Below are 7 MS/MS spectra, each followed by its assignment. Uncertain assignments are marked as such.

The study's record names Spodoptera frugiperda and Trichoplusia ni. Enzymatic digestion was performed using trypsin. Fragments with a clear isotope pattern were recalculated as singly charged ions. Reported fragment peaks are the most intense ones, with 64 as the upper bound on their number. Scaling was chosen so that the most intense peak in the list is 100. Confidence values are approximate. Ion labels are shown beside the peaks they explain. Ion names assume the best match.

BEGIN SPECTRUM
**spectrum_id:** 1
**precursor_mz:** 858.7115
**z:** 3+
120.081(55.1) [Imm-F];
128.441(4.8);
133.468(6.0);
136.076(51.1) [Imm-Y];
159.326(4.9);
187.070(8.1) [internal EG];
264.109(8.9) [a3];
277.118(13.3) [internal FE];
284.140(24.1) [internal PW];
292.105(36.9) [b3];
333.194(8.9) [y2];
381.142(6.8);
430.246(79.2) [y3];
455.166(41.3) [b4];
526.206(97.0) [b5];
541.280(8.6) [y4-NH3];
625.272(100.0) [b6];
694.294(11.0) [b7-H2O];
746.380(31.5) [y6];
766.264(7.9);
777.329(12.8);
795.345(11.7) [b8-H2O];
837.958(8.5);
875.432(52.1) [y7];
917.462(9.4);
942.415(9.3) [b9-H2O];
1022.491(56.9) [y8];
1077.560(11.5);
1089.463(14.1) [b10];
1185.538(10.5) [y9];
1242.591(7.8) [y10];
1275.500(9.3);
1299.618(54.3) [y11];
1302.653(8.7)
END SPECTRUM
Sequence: GN[Ammonia-loss]HYAVSTFEGEGGYFETSQPWK (fair)

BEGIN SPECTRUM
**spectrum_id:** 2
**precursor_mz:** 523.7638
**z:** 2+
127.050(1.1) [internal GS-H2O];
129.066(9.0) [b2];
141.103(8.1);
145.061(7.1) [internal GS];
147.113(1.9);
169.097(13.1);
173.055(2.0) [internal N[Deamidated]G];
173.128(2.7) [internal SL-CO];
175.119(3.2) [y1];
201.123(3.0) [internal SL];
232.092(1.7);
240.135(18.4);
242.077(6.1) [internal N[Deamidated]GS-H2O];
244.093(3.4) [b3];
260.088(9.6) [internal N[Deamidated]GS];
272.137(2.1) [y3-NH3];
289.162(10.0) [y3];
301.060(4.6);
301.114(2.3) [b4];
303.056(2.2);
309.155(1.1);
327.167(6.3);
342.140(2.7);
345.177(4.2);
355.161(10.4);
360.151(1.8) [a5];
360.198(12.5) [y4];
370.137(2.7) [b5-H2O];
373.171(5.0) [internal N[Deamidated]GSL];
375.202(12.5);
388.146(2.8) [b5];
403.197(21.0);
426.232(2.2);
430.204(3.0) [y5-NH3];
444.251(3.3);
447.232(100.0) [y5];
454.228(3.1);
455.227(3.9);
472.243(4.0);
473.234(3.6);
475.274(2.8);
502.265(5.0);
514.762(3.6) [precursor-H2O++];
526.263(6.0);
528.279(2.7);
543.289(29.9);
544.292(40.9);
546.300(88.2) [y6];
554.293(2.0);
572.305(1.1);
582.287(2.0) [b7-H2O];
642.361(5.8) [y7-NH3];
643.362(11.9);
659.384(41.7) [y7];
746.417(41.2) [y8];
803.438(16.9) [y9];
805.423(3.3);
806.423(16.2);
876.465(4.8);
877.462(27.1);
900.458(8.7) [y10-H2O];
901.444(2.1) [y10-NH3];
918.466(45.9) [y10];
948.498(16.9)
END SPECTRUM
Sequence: GAN[Deamidated]GSLVSAGGR (firm)

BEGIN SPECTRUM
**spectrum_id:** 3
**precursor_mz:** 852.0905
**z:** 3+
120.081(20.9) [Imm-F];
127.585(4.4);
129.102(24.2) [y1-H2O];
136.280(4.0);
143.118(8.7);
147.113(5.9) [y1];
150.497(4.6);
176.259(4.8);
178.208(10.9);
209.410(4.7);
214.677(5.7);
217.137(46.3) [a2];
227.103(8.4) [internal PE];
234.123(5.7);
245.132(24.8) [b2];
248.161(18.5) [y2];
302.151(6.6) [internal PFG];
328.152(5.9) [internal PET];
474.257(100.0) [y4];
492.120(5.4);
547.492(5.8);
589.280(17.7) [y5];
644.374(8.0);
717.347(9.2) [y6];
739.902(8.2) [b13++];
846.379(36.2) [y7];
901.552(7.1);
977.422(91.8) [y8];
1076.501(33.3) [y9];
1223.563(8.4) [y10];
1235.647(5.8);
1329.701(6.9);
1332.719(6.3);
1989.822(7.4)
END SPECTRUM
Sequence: MILKPFGLSTENFVMEQDPETK (good)

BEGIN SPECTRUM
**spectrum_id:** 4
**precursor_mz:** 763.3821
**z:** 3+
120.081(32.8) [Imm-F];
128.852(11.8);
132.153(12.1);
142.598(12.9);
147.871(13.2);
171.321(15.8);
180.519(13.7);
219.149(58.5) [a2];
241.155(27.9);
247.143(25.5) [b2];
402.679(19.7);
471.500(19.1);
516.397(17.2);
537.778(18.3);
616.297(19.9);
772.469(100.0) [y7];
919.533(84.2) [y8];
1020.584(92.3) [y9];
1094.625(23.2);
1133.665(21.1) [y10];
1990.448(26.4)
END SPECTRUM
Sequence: VFASATEDM[Oxidation]DALTFGTNVLLR isolated at M+1 (good)

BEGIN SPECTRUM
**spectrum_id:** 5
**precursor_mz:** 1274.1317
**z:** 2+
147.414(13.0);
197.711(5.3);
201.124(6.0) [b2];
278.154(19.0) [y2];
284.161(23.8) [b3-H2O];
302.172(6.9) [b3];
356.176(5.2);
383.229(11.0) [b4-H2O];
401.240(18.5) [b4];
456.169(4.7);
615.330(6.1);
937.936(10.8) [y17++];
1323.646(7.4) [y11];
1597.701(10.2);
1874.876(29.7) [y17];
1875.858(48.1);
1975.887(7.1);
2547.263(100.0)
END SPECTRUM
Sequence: VTTVVATPGQGPDRPQEVSYADMK isolated at M+1 (good)

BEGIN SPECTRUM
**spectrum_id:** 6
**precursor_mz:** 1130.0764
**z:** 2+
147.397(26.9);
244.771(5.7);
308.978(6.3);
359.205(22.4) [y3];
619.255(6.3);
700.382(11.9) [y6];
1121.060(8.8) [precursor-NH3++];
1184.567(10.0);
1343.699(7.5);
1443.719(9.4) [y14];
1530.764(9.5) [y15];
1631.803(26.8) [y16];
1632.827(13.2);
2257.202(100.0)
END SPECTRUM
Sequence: QALNSLTSTTAEQAAAPLMPSR isolated at M+1 (tentative)

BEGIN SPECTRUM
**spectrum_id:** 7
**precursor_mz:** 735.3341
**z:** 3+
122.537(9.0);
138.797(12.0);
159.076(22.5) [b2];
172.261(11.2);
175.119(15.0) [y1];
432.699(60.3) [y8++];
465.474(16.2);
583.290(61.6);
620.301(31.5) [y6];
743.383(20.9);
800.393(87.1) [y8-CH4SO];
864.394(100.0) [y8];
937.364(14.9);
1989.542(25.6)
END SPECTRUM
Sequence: SAATQSPGHGSVQMPM[Oxidation]SAEASR isolated at M+1 (tentative)